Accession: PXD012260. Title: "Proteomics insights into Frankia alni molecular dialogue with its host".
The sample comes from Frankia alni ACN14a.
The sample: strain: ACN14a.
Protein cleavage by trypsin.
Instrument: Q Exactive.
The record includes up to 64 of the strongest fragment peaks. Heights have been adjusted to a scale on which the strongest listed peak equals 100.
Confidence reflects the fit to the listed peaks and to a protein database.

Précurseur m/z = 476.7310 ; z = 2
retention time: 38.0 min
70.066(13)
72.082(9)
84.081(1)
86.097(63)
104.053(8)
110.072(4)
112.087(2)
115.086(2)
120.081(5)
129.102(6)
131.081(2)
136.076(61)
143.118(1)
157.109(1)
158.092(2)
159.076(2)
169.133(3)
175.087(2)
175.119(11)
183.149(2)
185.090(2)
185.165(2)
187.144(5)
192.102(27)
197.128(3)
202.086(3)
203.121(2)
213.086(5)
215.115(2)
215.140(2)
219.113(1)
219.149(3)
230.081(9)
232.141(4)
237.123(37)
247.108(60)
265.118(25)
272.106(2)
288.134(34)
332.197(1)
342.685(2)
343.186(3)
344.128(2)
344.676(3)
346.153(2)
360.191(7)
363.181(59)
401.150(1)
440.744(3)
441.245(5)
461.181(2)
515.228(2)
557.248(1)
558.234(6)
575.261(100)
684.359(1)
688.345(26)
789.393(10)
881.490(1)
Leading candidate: YTLPDMGR [99%]
Chemical formula: C41H65N11O13S
Calculated mass: 951.4484 Da
Cleavages seen: 6 of 7
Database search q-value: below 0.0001
Source protein: Adenylosuccinate lyase (purB, Q0RB98)
Residues: 5-12
Species: Frankia alni
Precursor neutral mass: 951.447 Da
Stretches of unproven order: P4-D5
What each peak is:
* 175.119 = y1 +R
* 232.141 = y2 +G
* 363.181 = y3 +M
* 575.261 = y5 +PD
* 288.134 = y5++
* 688.345 = y6 +L
* 344.676 = y6++
* 789.393 = y7 +T
* 265.118 = b2 +YT
* 157.109 = y1-H2O
* 158.092 = y1-NH3
* 215.115 = y2-NH3
* 346.153 = y3-NH3
* 461.181 = y4-NH3
* 557.248 = y5-H2O
* 558.234 = y5-NH3
* 247.108 = b2-H2O
* 360.191 = b3-H2O
* 237.123 = a2
* 185.090 = internal PD-CO
* 187.144 = internal TL-CO
* 197.128 = internal TL-H2O
* 213.086 = internal PD
* 215.140 = internal TL
* 344.128 = internal PDM
* 401.150 = internal PDMG
* 70.066 = imm. P
* 86.097 = imm. L/I
* 104.053 = imm. M
* 112.087 = imm. R-NH3
* 136.076 = imm. Y